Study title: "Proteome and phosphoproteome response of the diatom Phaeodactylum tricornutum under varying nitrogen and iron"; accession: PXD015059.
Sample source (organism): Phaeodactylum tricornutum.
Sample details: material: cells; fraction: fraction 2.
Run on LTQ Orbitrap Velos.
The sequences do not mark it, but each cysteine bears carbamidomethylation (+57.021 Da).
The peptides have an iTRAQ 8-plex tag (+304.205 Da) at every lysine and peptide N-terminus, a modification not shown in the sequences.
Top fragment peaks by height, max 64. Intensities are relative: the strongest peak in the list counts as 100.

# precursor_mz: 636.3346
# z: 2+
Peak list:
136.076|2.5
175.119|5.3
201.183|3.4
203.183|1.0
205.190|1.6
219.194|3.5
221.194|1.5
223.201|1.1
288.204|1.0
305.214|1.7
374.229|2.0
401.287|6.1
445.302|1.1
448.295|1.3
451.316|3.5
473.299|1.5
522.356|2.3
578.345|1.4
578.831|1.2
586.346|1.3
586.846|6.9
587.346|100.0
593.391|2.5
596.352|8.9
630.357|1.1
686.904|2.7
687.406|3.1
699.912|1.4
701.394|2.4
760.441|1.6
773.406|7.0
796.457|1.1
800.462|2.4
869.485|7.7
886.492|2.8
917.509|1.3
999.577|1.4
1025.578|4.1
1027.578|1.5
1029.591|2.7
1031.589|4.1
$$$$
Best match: S(ph)VANDLLR
Estimated probability: 0.99
Formula: C44[13C]7H91N15[15N]O19P; Calculated monoisotopic mass: 1270.6589 Da; Precursor error: -3.4 ppm; Matched intensity: 63%; Stretches of unproven order: N4-D5
Assigned peaks: y1 (175.119) | y2 (288.204) | y3 (401.287) | y5 (630.357) | y6 (701.394) | y7 (800.462) | b2-H3PO4 (473.299) | b5-H3PO4 (773.406) | b6-H3PO4 (886.492) | b7-H3PO4 (999.577) | precursor-H3PO4(2+) (587.346) | intact tag (305.214)